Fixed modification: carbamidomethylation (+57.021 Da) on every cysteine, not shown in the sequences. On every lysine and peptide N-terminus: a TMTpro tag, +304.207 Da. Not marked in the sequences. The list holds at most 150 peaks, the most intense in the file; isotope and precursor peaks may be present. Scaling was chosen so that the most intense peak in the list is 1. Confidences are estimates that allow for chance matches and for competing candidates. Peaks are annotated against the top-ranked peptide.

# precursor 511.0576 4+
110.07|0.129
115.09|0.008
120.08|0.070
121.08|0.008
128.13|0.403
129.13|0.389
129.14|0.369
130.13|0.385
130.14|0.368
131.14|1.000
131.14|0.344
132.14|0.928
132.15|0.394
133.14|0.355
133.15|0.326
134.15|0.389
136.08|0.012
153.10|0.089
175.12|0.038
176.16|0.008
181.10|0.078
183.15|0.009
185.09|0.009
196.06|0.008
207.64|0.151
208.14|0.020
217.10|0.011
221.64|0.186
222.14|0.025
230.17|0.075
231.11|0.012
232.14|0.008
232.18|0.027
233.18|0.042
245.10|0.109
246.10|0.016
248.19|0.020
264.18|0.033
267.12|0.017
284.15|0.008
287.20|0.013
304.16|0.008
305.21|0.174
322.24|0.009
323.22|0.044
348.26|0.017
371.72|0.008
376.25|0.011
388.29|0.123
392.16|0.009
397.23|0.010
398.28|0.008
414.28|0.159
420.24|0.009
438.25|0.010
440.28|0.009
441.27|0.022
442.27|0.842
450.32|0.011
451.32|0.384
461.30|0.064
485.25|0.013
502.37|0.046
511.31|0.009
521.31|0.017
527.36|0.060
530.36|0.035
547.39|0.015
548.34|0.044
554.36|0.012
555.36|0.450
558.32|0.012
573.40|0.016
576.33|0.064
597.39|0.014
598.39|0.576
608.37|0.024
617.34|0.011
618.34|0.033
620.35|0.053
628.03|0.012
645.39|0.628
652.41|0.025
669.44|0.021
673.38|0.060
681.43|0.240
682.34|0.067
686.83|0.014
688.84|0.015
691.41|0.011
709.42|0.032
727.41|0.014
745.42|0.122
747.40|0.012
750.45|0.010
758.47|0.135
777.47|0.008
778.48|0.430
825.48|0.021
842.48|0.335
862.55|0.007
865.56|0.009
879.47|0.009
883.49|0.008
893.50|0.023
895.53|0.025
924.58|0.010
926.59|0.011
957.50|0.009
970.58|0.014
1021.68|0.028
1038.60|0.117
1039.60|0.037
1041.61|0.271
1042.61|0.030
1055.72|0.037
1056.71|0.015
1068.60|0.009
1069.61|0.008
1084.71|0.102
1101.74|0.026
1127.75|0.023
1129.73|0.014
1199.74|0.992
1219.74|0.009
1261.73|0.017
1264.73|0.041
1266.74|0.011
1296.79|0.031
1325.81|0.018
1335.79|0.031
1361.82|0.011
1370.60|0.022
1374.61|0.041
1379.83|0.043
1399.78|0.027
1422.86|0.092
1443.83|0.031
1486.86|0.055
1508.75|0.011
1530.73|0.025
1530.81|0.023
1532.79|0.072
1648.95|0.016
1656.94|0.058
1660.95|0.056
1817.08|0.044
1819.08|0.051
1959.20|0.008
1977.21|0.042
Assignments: 451.32 y1, 598.39 y2, 745.42 y3, 842.48 y4, 957.50 y5, 1486.86 y7, 442.27 b1, 221.64 b1(2+), 555.36 b2, 652.41 b3, 1084.71 b4, 1199.74 b5, 1296.79 b6, 1443.83 b7, 681.43 y3-CH4SO, 727.41 y3-H2O, 778.48 y4-CH4SO, 893.50 y5-CH4SO, 1325.81 y6-CH4SO, 1422.86 y7-CH4SO, 1379.83 b7-CH4SO, 414.28 a1, 527.36 a2, 1056.71 a4, 217.10 internal PM(+15.99)-CO, 245.10 internal PM(+15.99), 392.16 internal PM(+15.99)F, 502.37 internal PK-CO, 530.36 internal PK, 548.34 internal KD, 645.39 internal PKD, 758.47 internal LPKD, 110.07 imm. H, 120.08 imm. F, 305.21 whole tag, 128.13 reporter, 129.13 reporter, 129.14 reporter, 130.13 reporter, 130.14 reporter, 131.14 reporter, 131.14 reporter, 132.14 reporter, 132.15 reporter, 133.14 reporter, 133.15 reporter, 134.15 reporter, 121.08 imm. F iso1, 222.14 b1(2+) iso1, 246.10 internal PM(+15.99) iso1
Top hit: HLPKDPM(+15.99)FK
Certainty: 99%
Explained intensity: 81% | Bonds covered: 8 of 8 | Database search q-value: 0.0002 | Stretches of unproven order: none

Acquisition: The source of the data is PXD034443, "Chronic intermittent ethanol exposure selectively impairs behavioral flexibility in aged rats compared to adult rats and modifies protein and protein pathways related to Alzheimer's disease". The sample analysed here came from Rattus norvegicus. Sample conditions: material: hippocampus; time: aged (70 weeks old at start); tmt mix: ethanol gavage and water gavage rats; fraction: 16. Cleaved with trypsin. Measured on Q Exactive HF.